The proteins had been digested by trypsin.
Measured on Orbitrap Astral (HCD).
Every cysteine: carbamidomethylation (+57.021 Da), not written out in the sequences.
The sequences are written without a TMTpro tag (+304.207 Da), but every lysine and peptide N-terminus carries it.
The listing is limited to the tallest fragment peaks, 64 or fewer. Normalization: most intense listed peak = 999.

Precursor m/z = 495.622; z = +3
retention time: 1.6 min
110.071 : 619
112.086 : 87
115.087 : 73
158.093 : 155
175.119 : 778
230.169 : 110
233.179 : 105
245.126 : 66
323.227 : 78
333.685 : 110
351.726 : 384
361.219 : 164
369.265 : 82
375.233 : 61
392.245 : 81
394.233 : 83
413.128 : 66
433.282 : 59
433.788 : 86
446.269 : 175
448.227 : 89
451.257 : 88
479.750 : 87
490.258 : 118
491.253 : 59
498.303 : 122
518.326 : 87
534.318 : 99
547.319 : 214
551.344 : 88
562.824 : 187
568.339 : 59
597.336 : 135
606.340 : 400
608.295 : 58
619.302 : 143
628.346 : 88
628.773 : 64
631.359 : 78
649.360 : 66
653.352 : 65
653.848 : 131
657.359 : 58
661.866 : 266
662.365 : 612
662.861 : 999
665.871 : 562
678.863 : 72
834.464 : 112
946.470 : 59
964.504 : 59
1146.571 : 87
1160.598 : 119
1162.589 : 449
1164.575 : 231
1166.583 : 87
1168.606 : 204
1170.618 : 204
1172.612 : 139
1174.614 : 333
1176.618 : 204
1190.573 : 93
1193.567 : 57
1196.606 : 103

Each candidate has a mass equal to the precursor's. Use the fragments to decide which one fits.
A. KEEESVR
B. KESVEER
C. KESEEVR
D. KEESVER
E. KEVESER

It's A: KEEESVR. Ion matches (b and y): 8 for A, 4 for B, 5 for C, 6 for D and 4 for E.

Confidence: 0.99
Explained peaks: {"R-NH3 immonium": 112.086, "y1-NH3": 158.093, "y1": 175.119, "y3": 361.219, "b1(2+)": 369.265, "y4": 490.258, "b3(2+)": 498.303, "b4(2+)": 562.824, "b5-H2O(2+)": 597.336, "b5(2+)": 606.340, "y5": 619.302}